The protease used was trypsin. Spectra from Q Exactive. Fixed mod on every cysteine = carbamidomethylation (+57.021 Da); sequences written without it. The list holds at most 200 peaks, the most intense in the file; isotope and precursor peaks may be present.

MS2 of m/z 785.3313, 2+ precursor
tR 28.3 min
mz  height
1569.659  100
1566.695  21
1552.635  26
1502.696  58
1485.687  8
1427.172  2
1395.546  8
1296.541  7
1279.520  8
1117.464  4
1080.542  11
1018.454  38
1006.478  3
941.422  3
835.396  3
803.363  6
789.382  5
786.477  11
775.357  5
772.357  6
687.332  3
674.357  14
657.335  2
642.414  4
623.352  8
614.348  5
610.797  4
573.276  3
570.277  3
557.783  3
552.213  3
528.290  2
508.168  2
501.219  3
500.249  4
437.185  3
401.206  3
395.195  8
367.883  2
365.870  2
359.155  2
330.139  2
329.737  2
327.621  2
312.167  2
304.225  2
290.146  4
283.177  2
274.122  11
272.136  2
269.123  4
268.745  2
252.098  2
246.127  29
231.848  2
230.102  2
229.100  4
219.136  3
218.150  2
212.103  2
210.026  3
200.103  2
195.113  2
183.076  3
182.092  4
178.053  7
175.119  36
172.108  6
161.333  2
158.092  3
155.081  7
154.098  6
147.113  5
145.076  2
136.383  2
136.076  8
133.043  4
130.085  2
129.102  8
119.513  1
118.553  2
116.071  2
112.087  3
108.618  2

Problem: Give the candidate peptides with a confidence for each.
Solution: CLYDNDDEVRDR 99%

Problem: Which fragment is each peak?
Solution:
ion	m/z
immonium R-NH3	112.087
a1	133.043
immonium Y	136.076
y1-NH3	158.092
y1	175.119
a2	246.127
y2-H2O	272.136
b2	274.122
y2	290.146
y6^2	395.195
b3	437.185
int(DEVR)	500.249
y8-NH3^2	501.219
int(YDND)	508.168
y4-NH3	528.290
b4	552.213
y5-NH3	657.335
y5	674.357
y6-NH3	772.357
y6	789.382
y8	1018.454
y10-NH3	1279.520
y10	1296.541
b11	1395.546
parent	1569.659

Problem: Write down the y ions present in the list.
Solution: y1, y2, y5, y6, y8 and y10.